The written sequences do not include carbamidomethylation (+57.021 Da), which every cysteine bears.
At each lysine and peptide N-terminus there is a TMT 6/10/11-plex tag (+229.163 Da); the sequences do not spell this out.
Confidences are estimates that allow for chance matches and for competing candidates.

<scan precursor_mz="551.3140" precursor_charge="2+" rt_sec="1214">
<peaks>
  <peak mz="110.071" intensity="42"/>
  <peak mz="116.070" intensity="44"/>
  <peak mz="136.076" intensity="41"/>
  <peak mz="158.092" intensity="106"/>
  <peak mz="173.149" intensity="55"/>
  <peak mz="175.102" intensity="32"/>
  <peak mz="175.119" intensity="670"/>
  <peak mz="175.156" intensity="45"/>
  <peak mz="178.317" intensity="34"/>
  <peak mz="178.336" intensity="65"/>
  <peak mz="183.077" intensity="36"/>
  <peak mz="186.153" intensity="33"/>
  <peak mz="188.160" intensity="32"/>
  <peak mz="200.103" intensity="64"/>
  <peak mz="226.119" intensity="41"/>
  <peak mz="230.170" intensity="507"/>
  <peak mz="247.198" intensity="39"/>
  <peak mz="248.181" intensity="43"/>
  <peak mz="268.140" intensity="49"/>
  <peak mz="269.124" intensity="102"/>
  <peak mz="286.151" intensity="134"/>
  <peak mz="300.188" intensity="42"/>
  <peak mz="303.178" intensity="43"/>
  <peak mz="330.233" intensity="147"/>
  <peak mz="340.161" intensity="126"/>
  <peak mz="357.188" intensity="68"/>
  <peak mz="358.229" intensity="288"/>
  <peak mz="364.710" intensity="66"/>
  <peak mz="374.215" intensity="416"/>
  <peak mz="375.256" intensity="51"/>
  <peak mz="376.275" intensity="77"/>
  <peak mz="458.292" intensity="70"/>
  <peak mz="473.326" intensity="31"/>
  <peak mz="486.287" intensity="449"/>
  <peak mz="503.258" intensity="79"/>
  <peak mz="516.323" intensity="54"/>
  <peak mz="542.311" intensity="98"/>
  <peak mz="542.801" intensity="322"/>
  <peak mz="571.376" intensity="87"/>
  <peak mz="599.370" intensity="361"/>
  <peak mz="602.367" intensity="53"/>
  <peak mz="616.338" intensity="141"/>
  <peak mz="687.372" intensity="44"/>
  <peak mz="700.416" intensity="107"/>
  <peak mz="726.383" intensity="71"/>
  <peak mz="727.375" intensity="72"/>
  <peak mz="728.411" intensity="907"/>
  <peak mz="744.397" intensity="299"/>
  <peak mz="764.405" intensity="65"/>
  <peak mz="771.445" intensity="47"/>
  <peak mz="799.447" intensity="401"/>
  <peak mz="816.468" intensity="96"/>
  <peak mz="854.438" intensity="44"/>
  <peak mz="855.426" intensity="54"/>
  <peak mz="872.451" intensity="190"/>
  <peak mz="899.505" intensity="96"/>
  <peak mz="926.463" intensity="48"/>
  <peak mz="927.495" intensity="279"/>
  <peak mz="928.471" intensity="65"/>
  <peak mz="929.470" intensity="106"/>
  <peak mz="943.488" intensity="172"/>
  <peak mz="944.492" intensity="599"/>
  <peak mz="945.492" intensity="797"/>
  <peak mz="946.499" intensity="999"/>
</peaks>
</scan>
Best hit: QQLEAQR [almost certain, 99%]
PTMs: only the fixed ones | Calculated monoisotopic mass: 1100.6141 Da | Matched intensity: 57% | Bond coverage: 6 of 6 | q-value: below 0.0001 | Source protein: Homer protein homolog 3 (HOMER3, Q9NSC5) | Location: 215-221 | Species: Homo sapiens | Precursor neutral mass: 1100.613 Da | Residues the ladder does not order: none
Matched peaks: y1-NH3 158.092, y1 175.119, int. AQ 200.103, intact tag 230.170, y2-NH3 286.151, y2 303.178, a1 330.233, y3-NH3 357.188, b1 358.229, y3 374.215, a2 458.292, b2 486.287, y4 503.258, parent-H2O 2+ 542.311, parent-NH3 2+ 542.801, a3 571.376, b3 599.370, y5 616.338, a4 700.416, y6-H2O 726.383, y6-NH3 727.375, b4 728.411, y6 744.397, b5 799.447, b6 927.495

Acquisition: Taxonomy: Homo sapiens. Sample conditions: material: cultured cells. Digest: trypsin. MS2 spectra: HCD, acquired on Orbitrap Fusion Lumos.